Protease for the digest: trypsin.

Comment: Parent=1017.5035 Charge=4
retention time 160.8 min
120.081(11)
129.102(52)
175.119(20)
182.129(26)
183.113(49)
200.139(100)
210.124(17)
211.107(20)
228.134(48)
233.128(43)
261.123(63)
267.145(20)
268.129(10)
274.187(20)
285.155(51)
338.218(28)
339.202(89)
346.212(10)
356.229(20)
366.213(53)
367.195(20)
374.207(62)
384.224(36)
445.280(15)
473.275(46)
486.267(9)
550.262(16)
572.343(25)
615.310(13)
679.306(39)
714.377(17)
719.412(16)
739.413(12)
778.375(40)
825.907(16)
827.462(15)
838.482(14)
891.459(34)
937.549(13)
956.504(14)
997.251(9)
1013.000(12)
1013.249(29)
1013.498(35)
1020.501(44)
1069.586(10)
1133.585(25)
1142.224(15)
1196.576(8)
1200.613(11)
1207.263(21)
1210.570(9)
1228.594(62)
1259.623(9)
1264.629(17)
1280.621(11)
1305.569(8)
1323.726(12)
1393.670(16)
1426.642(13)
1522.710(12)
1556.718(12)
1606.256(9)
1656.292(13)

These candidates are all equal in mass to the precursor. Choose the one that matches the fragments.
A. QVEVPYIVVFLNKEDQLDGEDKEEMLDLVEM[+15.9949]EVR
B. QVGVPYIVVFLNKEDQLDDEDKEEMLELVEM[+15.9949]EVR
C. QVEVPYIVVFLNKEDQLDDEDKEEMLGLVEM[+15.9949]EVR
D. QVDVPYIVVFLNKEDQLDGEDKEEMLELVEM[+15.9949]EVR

B: QVGVPYIVVFLNKEDQLDDEDKEEMLELVEM[+15.9949]EVR. Totals of matched b and y ions: 8 for A, 21 for B, 8 for C and 14 for D.

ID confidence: 99%
Identified fragments: a2 (200.139), internal-PY (261.123), internal-PYI (374.207), y30+++ (1228.594), b4-H2O (366.213), b3 (285.155), b2 (228.134), internal-VPYI (473.275), y8 (1020.501), internal-PY-CO (233.128), y6 (778.375), y5 (679.306), b4 (384.224), precursor-NH3++++ M+1 (1013.498), y7 (891.459), precursor-NH3++++ (1013.249), internal-PYIVV (572.343), y9 (1133.585), b4-NH3 (367.195), b3-H2O (267.145), a4 (356.229), y1 (175.119), b2-NH3 (211.107), y2 (274.187), y6-CH4SO (714.377), b2-H2O (210.124), y10 (1264.629), internal-PYIVVF (719.412), y4 (550.262), y13++ (825.907), y11 (1393.670), y7-CH4SO (827.462), y8-CH4SO (956.504), b8-H2O (838.482), y5-CH4SO (615.310), b9-H2O (937.549), y23++ (1426.642), y12 (1522.710), precursor-H2O++++ (1013.000), y25++ (1556.718), b7-H2O (739.413), immonium F (120.081), y32+++ (1280.621), internal-VVF (346.212), b3-NH3 (268.129), y9-CH4SO (1069.586), y26++ (1606.256), y4-CH4SO (486.267), y21++ (1305.569)